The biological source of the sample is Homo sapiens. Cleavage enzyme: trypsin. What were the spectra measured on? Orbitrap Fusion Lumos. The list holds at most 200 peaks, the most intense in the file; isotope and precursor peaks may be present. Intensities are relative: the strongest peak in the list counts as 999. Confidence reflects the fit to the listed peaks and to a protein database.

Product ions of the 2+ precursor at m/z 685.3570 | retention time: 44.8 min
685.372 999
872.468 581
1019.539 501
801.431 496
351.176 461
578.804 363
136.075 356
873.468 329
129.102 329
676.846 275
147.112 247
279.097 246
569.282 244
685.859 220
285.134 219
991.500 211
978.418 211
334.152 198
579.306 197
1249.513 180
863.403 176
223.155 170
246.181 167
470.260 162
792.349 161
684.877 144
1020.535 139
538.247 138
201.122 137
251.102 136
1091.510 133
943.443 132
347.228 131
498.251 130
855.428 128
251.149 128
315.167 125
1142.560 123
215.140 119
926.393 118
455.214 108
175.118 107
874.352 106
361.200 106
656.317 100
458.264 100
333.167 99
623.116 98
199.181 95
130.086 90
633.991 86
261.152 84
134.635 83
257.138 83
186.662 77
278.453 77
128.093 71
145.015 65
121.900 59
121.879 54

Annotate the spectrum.
147.11: y1 +K
246.18: y2 +V
347.23: y3 +T
801.43: y7
872.47: y8 +A
1019.54: y9 +F
578.80: y10(2+) +H
351.18: b3 +VNH
569.28: b5 +FA
129.10: y1-18
130.09: y1-17
333.17: b3-18
334.15: b3-17
676.85: p-17(2+)
201.12: int(TV)
215.14: int(LT)
257.14: int(HF-28)
285.13: int(HF)
455.21: int(PDEL)
579.31: y10(2+)+i
873.47: y8+i
1020.54: y9+i

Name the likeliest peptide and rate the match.
1. VNHFAPDELTVK, firm

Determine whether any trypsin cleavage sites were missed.
No.

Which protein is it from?
Heat shock protein beta-1 (HSPB1, P04792), residues 101 to 112.